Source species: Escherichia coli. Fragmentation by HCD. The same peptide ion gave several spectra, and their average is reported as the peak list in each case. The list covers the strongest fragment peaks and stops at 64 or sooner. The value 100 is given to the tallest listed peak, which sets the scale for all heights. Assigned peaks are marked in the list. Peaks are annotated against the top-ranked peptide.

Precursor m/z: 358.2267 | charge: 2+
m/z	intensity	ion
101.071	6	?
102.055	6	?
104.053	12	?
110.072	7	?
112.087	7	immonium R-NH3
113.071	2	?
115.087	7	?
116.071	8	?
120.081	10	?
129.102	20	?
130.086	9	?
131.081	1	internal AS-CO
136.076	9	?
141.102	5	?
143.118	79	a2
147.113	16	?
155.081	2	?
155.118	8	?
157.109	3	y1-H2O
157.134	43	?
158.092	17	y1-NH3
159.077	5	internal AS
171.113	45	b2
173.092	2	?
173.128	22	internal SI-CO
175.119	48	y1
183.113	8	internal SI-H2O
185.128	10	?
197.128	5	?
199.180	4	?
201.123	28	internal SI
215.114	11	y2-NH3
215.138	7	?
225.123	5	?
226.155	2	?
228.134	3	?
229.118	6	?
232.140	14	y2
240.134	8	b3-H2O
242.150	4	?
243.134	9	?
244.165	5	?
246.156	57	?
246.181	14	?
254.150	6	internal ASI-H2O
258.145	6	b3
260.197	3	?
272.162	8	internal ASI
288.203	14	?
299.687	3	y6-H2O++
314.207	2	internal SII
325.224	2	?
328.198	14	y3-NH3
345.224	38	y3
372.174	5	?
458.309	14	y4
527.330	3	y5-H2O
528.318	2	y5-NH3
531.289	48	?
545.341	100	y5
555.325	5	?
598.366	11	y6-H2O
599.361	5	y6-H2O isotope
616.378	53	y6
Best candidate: VASIIGR
Match confidence: secure
Elemental formula: C31H58N10O9
Bond coverage: 6 of 6
Order not fixed by the main ion series: none